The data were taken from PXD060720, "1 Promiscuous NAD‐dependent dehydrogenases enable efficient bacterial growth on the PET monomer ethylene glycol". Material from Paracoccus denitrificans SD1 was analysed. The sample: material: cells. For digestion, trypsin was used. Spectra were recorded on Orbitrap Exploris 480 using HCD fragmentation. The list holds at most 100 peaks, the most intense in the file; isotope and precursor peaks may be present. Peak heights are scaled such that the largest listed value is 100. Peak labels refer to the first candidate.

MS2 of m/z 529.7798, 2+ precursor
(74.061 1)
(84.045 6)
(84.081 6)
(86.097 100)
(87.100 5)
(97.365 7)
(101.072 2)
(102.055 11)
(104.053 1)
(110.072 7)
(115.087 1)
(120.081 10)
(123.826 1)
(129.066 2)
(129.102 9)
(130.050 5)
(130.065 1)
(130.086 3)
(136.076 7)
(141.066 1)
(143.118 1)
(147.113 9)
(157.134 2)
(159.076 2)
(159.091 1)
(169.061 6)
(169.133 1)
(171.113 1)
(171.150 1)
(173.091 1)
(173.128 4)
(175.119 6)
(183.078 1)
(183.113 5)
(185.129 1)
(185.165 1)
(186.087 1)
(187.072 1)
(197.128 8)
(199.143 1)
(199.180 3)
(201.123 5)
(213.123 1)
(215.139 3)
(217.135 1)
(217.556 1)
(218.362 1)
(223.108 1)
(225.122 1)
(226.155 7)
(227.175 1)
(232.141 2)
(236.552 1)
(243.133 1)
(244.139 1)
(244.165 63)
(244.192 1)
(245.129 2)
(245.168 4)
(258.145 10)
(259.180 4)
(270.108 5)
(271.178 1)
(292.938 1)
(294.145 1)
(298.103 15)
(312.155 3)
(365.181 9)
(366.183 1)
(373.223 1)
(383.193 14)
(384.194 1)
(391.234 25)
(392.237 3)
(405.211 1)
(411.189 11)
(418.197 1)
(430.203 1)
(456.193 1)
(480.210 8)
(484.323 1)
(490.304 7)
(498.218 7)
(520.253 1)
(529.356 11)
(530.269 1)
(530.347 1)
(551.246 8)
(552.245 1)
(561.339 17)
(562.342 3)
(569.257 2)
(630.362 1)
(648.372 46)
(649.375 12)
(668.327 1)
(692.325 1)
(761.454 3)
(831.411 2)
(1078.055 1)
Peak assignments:
147.113 → y1
244.165 → y2
391.234 → y3
490.304 → y4
561.339 → y5
648.372 → y6
761.454 → y7
169.061 → b2
298.103 → b3
411.189 → b4
498.218 → b5
569.257 → b6
668.327 → b7
129.102 → y1-H2O
130.086 → y1-NH3
226.155 → y2-H2O
373.223 → y3-H2O
630.362 → y6-H2O
480.210 → b5-H2O
551.246 → b6-H2O
84.045 → a1
141.066 → a2
270.108 → a3
383.193 → a4
143.118 → int(AV-CO)
159.076 → int(SA)
171.113 → int(AV)
173.128 → int(IS-CO)
183.113 → int(IS-H2O)
187.072 → int(GE)
201.123 → int(IS)
215.139 → int(EI-CO)
217.135 → int(FP-CO)
225.122 → int(EI-H2O)
243.133 → int(EI)
245.129 → int(FP)
258.145 → int(SAV)
405.211 → int(SAVF)
84.081 → Imm-K-NH3
86.097 → Imm-L/I
101.072 → Imm-Q
102.055 → Imm-E
120.081 → Imm-F
87.100 → Imm-L/I iso1
245.168 → y2 iso1
384.194 → a4 iso1
392.237 → y3 iso1
552.245 → b6-H2O iso1
562.342 → y5 iso1
649.375 → y6 iso1
Rank 1: [Gln->pyro-Glu]-QGEISAVFPK, probability 99%
Chemical formula: C49H75N11O15
Monoisotopic mass: 1057.5444 Da
Cleavages seen: 8 of 9
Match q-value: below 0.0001
From protein: Large ribosomal subunit protein uL24 (rplX, A1B038)
Residues: 22-31
Protein's organism: Paracoccus denitrificans